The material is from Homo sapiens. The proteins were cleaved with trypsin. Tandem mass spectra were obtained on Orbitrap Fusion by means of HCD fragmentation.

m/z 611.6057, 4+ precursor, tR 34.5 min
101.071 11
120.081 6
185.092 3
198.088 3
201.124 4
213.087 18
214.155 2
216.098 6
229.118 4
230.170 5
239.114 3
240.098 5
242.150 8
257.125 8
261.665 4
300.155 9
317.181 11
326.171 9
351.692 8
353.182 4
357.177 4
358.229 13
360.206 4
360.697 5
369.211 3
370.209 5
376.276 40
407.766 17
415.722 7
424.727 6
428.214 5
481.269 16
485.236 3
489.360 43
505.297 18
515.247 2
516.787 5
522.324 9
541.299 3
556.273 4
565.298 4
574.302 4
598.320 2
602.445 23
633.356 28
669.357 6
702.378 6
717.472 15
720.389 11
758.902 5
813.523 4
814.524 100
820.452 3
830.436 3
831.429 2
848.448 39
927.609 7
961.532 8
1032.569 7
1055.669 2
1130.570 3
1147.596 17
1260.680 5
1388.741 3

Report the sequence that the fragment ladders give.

The neutral mass calculated from the precursor m/z 611.6057 and charge 4+ is 2442.394 Da.

Series: y; read from: C-terminus; start: water plus a proton (19.018):
y1 376.276: +357.258 = K(+229.16)
y2 489.360: +113.084 = L/I
y3 602.445: +113.085 = L/I
y4 717.472: +115.027 = D
y5 814.524: +97.052 = P
y6 927.609: +113.085 = L/I
y7 1055.669: +128.060 = Q
What remains between the final y ion and the whole peptide (MH+)? 1387.73 = a gap (residues unknown)

Take a proton (1.007) as the start and read the b series from the N-terminus:
b1 358.229: +357.222 = Q with the terminal +229.16
b2 505.297: +147.068 = F
b3 633.356: +128.059 = Q
b4 720.389: +87.033 = S
b5 848.448: +128.059 = Q
b6 961.532: +113.084 = L/I
b7 1032.569: +71.037 = A
b8 1147.596: +115.027 = D
b9 1260.680: +113.084 = L/I
b10 1388.741: +128.061 = Q

Peptide matched to the spectrum: [+229.1629]-QFQSQLADLQQLPDILK[+229.1629], computed mass 2442.389 Da. Note that the steps do not separate L from I.

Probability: 99%
Matched peaks: imm Q = 101.071, imm F = 120.081, internal PD-28 = 185.092, internal QS-18 = 198.088, internal DL-28 = 201.124, internal PD = 213.087, internal QL-28 = 214.155, internal QS = 216.098, internal DL = 229.118, whole tag = 230.170, internal QL = 242.150, internal QQ = 257.125, internal LAD = 300.155, internal LPD = 326.171, internal DLQ = 357.177, b1 = 358.229, internal LQQ = 370.209, y1 = 376.276, y5(2+) = 407.766, internal QLAD = 428.214, internal DLQQ = 485.236, y2 = 489.360, b2 = 505.297, y3 = 602.445, b3 = 633.356, b4-18 = 702.378, y4 = 717.472, b4 = 720.389, y5 = 814.524, a5 = 820.452, b5-18 = 830.436, b5-17 = 831.429, b5 = 848.448, y6 = 927.609, b6 = 961.532, b7 = 1032.569, y7 = 1055.669, b8-17 = 1130.570, b8 = 1147.596, b9 = 1260.680, b10 = 1388.741